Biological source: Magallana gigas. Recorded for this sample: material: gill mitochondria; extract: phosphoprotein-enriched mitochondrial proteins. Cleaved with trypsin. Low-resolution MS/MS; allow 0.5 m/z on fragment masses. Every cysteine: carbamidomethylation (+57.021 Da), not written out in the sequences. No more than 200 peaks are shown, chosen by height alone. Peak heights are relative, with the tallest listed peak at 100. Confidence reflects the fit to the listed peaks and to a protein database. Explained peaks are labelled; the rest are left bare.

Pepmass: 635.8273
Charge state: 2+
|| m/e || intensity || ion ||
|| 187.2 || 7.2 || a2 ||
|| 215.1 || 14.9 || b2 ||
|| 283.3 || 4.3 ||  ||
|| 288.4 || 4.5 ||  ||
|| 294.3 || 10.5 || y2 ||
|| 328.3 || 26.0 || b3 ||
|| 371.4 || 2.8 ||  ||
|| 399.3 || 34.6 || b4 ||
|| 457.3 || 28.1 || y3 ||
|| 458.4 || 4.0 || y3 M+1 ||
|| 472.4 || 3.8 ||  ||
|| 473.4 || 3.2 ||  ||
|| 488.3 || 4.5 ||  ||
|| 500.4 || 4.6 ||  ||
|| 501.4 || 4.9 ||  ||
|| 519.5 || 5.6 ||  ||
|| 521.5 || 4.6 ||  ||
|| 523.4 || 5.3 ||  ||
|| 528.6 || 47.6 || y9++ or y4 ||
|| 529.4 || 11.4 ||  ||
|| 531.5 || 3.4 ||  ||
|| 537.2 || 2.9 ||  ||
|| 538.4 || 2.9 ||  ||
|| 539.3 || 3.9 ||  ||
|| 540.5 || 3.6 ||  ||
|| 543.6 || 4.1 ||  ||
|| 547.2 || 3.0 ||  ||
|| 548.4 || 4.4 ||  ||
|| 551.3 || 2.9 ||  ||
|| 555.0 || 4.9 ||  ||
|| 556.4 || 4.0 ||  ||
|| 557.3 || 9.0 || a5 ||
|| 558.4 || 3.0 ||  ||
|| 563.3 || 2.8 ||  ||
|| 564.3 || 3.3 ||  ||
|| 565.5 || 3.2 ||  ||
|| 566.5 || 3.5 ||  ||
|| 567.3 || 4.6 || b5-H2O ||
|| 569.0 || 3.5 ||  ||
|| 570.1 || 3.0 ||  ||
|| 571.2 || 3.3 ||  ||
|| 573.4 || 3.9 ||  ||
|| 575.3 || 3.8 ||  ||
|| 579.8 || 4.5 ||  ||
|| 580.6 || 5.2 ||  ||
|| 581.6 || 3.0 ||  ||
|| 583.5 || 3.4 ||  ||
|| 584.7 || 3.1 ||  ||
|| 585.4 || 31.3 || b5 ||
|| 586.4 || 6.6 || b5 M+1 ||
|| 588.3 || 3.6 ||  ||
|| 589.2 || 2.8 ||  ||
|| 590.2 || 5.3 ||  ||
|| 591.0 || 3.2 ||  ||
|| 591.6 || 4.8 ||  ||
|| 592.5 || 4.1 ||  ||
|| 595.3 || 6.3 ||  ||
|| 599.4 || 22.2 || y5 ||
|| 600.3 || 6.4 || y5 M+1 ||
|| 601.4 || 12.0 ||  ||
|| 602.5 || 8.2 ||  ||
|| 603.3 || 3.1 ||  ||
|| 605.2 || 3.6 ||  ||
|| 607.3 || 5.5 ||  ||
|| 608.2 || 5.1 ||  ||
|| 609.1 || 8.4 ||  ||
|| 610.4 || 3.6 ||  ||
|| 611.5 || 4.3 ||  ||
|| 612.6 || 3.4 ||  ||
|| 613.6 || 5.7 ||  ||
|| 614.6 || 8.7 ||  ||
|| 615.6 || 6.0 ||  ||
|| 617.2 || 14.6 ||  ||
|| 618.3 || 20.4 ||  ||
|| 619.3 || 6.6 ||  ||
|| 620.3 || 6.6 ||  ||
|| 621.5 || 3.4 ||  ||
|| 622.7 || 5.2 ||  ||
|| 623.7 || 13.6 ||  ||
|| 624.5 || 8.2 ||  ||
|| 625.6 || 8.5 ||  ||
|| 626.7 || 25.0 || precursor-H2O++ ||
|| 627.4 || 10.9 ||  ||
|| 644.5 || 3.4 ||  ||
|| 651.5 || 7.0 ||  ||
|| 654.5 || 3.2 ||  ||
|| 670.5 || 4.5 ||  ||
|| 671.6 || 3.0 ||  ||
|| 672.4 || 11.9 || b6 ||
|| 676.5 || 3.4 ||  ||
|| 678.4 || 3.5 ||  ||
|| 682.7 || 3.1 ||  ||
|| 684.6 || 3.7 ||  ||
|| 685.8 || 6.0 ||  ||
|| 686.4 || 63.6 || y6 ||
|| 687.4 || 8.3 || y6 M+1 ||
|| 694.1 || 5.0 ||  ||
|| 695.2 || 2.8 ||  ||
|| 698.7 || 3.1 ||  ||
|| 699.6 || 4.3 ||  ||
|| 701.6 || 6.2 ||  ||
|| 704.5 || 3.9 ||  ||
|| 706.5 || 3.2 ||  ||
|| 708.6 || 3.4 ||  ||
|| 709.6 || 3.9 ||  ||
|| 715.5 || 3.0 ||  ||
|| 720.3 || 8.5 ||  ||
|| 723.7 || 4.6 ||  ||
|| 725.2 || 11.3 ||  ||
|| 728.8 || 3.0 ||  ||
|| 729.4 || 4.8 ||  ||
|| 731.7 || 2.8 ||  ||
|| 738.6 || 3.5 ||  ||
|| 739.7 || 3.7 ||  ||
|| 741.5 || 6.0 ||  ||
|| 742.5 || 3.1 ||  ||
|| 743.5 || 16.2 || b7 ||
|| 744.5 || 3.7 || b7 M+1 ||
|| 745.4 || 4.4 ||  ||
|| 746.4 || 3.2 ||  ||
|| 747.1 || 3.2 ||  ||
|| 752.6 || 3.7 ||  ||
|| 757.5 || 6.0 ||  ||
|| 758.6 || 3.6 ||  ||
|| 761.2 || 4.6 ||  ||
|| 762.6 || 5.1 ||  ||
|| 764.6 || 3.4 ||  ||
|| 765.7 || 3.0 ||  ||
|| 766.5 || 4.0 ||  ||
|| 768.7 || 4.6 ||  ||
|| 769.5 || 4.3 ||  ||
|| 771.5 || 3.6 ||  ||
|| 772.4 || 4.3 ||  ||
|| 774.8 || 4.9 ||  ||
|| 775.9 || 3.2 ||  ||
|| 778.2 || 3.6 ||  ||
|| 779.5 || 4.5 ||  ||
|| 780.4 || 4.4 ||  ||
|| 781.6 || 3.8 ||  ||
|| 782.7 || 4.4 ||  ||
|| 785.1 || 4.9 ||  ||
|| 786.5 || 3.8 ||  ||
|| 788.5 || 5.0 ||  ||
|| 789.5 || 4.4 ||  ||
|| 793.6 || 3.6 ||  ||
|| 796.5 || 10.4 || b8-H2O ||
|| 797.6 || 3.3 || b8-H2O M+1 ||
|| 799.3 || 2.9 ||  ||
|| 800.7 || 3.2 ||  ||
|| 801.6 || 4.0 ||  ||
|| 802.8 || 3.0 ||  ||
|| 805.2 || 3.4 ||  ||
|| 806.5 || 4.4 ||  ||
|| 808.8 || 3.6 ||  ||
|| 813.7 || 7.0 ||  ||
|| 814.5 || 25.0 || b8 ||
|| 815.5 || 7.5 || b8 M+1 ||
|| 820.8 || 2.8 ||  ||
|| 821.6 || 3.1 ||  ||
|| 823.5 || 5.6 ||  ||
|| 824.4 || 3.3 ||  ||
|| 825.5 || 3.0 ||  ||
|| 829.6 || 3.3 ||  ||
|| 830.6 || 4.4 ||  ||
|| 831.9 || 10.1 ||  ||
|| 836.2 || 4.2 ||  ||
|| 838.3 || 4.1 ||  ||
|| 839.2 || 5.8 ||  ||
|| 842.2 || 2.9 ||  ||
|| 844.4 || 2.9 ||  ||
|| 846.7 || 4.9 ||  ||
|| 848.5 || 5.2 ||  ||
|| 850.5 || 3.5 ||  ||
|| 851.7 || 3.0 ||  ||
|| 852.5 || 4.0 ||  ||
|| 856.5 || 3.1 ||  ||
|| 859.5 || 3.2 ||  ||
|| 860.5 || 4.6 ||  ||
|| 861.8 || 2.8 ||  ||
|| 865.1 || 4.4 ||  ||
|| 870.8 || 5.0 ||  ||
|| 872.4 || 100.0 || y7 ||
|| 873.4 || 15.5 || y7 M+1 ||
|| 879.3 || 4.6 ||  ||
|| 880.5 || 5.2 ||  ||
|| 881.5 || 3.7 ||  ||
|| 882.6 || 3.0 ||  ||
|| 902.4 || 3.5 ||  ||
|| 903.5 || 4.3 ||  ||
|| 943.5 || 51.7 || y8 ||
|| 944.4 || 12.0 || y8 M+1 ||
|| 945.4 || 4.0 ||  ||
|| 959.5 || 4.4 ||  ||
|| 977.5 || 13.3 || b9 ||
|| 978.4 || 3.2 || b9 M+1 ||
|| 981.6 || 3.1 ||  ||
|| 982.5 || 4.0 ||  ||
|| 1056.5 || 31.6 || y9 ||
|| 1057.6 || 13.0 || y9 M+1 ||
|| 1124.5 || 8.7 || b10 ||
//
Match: DVLAWSAAYFK
Certainty: 0.99
Modifications: none; Monoisotopic mass: 1269.6394 Da; Intensity explained: 47%; Bonds covered: 9 of 10; Precursor neutral mass: 1269.640 Da; Residues whose order the peaks leave open: D1-V2